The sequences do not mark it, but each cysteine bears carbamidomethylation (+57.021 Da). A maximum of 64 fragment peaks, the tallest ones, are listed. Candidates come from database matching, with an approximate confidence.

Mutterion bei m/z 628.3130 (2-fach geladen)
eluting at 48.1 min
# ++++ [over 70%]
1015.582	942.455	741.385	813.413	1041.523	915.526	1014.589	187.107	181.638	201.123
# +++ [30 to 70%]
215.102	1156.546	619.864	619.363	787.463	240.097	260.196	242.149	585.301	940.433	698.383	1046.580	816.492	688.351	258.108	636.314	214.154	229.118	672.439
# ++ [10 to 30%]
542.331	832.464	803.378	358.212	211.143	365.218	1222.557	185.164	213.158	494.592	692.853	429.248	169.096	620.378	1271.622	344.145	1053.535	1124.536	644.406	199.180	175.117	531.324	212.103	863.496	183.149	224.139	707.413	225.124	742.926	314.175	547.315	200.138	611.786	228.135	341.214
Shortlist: {"VDVEDLGYFAK": "99%"}
Elemental formula: C58H86N12O19
Bonds covered: 7 of 10
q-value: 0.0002
Source protein: Long-chain-fatty-acid--CoA ligase 4 (FAA4, P47912)
Protein positions: 486-496
Neutral mass: 1254.611 Da
Cleavage: one end was not made by the enzyme
Fragment ions:
ion	m/z
y3	365.218
y5	585.301
y6	698.383
y7	813.413
y8	942.455
y9	1041.523
y10	1156.546
b2	215.102
b3	314.175
y2-H2O	200.138
y2-NH3	201.123
a2	187.107
internal DVE	344.145

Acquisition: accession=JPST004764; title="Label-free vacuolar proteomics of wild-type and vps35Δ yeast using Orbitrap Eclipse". Organism: Saccharomyces cerevisiae. Sample details: strain: BY4741; material: isolated vacuoles; genotype: vps35 deletion; time: stationary phase. Protease for the digest: trypsin. Instrument and fragmentation method: Orbitrap Eclipse, HCD.